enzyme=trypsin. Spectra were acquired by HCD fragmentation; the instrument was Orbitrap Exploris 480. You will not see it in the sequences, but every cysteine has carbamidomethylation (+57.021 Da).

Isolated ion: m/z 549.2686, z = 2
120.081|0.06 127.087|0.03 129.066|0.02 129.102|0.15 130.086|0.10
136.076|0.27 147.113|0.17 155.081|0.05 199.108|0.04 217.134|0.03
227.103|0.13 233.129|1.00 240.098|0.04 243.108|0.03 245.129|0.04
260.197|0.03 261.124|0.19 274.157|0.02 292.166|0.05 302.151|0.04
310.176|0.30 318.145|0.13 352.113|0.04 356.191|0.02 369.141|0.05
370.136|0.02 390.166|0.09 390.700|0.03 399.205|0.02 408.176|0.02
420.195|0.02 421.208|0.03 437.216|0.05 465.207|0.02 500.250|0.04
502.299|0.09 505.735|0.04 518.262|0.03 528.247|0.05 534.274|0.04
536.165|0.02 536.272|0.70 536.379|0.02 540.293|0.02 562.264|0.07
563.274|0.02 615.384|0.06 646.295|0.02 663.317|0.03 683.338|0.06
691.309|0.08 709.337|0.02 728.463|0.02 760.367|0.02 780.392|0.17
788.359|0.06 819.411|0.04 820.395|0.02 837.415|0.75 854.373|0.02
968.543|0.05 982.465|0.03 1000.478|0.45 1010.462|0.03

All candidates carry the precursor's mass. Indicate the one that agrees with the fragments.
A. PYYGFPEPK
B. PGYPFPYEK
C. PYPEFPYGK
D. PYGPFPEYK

D

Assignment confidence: 99%
Fragment annotation: 120.081 -> imm. F | 127.087 -> int GP-CO | 129.102 -> y1-H2O | 130.086 -> y1-NH3 | 136.076 -> imm. Y | 147.113 -> y1 | 155.081 -> int GP | 199.108 -> int PE-CO | 217.134 -> int PF-CO | 227.103 -> int PE | 233.129 -> a2 | 245.129 -> int PF | 261.124 -> b2 | 292.166 -> y2-H2O | 302.151 -> int GPF | 310.176 -> y2 | 318.145 -> b3 | 390.166 -> int PEY | 390.700 -> y6 2+ | 399.205 -> int GPFP | 421.208 -> y3-H2O | 518.262 -> y4-H2O | 534.274 -> a5 | 536.272 -> y4 | 562.264 -> b5 | 683.338 -> y5 | 760.367 -> a7 | 780.392 -> y6 | 788.359 -> b7 | 819.411 -> y7-H2O | 820.395 -> y7-NH3 | 837.415 -> y7 | 982.465 -> y8-H2O | 1000.478 -> y8